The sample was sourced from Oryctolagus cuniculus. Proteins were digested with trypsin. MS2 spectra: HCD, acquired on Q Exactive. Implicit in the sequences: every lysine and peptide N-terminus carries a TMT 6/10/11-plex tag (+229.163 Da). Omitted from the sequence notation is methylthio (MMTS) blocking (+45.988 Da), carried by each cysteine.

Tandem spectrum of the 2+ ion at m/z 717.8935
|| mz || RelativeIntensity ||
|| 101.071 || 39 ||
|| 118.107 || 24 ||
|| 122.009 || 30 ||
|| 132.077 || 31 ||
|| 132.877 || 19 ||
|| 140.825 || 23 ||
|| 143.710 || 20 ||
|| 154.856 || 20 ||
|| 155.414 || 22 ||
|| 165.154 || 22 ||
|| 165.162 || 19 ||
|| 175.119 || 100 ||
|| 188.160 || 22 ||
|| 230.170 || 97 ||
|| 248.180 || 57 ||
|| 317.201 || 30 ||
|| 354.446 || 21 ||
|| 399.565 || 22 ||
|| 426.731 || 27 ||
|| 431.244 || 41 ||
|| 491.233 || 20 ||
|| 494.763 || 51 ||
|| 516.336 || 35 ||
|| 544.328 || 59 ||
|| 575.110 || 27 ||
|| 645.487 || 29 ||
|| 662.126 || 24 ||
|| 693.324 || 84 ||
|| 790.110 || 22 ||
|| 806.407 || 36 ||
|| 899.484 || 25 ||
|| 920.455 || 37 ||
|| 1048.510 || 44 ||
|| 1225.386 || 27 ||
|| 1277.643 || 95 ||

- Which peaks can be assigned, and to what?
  {"y1": 175.119, "b1": 317.201, "b2": 431.244, "b3": 544.328, "b4": 693.324, "b5": 806.407, "b6": 920.455, "b7": 1048.510, "a3": 516.336, "Imm-Q": 101.071, "cleaved tag": 230.170}

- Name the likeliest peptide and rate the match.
  SNLCINQIVR, very strong

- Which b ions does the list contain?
  b1, b2, b3, b4, b5, b6 and b7.